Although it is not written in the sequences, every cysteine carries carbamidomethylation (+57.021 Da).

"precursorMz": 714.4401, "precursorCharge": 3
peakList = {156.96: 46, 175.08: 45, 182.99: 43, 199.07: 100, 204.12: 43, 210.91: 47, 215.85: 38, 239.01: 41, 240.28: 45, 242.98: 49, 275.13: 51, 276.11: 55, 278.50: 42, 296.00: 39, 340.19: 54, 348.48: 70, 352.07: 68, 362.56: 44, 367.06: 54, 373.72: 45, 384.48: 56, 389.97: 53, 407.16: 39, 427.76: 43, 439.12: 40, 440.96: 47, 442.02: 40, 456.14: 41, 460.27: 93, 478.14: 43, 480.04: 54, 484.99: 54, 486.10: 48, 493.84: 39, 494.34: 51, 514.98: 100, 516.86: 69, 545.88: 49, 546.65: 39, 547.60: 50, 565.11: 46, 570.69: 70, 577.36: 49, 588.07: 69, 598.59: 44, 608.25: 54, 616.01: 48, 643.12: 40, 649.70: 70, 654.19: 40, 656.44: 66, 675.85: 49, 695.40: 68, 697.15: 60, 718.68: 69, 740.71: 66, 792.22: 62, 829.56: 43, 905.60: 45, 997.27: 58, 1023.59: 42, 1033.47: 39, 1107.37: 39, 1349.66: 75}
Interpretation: LLEPLIILGANHVLSQILGK
How sure: fairly confident
PTMs: none
Molecular formula: C100H173N25O26
Precursor mass error: +0.1 ppm
Explained intensity: 10%
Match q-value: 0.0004
Protein's organism: Trichodesmium erythraeum
Observed mass: 2140.298 Da
Peaks accounted for:
204.12 → y2
1349.66 → y13
675.85 → y13++
905.60 → b8
643.12 → b12++
199.07 → a2

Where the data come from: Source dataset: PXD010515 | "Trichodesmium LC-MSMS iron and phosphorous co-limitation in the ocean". Source organism: Trichodesmium erythraeum IMS101. Conditions of this sample: strain: IMS101. Protease used: trypsin. Instrument: Orbitrap Fusion. MS2 resolution: low (0.5 m/z tolerance).